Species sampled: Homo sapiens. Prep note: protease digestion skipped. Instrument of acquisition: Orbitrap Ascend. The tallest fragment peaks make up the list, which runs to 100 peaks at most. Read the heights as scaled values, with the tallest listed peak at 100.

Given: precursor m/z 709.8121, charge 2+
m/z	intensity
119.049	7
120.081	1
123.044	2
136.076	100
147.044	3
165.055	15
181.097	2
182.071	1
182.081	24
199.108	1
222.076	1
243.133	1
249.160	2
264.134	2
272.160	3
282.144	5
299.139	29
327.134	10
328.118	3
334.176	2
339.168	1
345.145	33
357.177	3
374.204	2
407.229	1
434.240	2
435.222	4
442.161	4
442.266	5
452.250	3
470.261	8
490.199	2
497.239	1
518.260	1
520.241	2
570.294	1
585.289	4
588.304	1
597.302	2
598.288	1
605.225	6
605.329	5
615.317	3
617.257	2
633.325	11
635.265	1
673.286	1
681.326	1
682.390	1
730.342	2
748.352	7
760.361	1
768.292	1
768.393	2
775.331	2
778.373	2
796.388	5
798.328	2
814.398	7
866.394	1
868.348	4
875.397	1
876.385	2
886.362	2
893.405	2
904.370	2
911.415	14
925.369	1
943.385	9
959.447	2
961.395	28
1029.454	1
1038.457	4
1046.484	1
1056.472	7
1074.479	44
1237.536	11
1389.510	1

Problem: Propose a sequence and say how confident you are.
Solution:
1. YYYDPTTGLYY | high, 99%

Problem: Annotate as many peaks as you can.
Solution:
immonium Y: 136.076
internal-PT-H2O: 181.097
y1: 182.081
internal-PT: 199.108
internal-TGL: 272.160
a2: 299.139
b2: 327.134
internal-GLY: 334.176
y2: 345.145
internal-PTTG: 357.177
internal-TGLY: 435.222
internal-YYD: 442.161
internal-PTTGL: 470.261
b3: 490.199
y4-H2O: 497.239
y5-H2O: 598.288
b4: 605.225
internal-PTTGLY: 633.325
y7-H2O: 796.388
y7: 814.398
b7-H2O: 886.362
b7: 904.370
y8-H2O: 911.415
b8-H2O: 943.385
b8: 961.395
a9: 1046.484
b9-H2O: 1056.472
b9: 1074.479
b10: 1237.536

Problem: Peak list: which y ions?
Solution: y1, y2 and y7.

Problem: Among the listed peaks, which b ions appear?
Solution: b2, b3, b4, b7, b8, b9 and b10.